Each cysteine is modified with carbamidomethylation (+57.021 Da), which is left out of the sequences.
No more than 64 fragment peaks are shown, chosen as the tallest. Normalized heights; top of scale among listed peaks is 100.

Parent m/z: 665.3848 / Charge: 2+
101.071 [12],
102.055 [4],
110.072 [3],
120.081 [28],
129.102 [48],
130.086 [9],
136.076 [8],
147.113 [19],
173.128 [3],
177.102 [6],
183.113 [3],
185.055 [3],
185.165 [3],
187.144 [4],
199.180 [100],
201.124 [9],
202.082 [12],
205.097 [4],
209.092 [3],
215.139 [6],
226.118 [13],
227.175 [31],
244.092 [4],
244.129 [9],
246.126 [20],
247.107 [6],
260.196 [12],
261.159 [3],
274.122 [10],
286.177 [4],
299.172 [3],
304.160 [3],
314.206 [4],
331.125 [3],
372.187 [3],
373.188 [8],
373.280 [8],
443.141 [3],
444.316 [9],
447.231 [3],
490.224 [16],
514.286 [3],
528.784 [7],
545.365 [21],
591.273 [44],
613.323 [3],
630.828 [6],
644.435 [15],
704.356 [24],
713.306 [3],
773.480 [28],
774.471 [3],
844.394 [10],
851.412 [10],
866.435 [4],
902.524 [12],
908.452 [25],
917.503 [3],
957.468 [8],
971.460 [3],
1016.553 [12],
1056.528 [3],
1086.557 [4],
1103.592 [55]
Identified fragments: 147.113 y1 +K, 260.196 y2 +I, 373.280 y3 +L, 444.316 y4 +A, 545.365 y5 +T, 644.435 y6 +V, 773.480 y7 +E, 902.524 y8 +E, 1016.553 y9 +N, 1103.592 y10 +S, 227.175 b2 +LL, 314.206 b3 +S, 129.102 y1-H2O, 130.086 y1-NH3, 1086.557 y10-NH3, 199.180 a2, 173.128 internal-LS-CO, 183.113 internal-LS-H2O, 201.124 internal-LS, 202.082 internal-SN, 244.092 internal-NE, 286.177 internal-TAL, 331.125 internal-SNE, 102.055 imm E
Best candidate: LLSNEEVTALIK (prob. 0.99)
PTMs: none
Calculated mass: 1328.7551 Da
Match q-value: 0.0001
Protein's organism: Toxoplasma gondii
Neutral mass: 1328.755 Da
Order taken from the database: none

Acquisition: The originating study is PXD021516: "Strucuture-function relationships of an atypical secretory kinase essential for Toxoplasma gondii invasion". The sample was sourced from Toxoplasma gondii GT1. Protein cleavage by trypsin. Instrument: Q Exactive Plus.